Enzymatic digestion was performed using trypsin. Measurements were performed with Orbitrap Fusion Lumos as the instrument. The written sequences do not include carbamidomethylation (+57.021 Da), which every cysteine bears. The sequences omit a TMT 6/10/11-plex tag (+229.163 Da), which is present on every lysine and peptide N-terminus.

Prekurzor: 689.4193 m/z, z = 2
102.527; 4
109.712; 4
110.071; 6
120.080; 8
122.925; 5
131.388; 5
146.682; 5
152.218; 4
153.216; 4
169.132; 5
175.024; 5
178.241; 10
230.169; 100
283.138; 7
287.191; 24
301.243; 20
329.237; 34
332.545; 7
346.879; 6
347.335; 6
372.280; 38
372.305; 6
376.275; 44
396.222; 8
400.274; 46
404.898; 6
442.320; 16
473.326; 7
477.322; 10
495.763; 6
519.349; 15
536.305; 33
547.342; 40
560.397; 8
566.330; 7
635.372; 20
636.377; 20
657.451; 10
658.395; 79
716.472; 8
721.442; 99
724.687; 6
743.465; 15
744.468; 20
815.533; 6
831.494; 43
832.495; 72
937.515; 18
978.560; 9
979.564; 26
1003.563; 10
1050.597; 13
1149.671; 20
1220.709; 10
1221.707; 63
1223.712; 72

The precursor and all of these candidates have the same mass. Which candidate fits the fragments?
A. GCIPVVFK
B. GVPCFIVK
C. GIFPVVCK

(C)
Ion matches (b and y): 2 for A, 2 for B and 9 for C.

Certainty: 99%
Assigned peaks:
376.275  y1
536.305  y2
635.372  y3
831.494  y5
978.560  y6
287.191  b1
400.274  b2
547.342  b3
743.465  b5
372.280  a2
519.349  a3
120.080  imm. F
230.169  cleaved tag
Likely interfering peptide: VITDPFTK, 2+, precursor 689.92. Ions: b2 442.320, y2 477.322, b4 658.395, y4 721.442, y6 937.515, b7 1003.563, y7 1050.597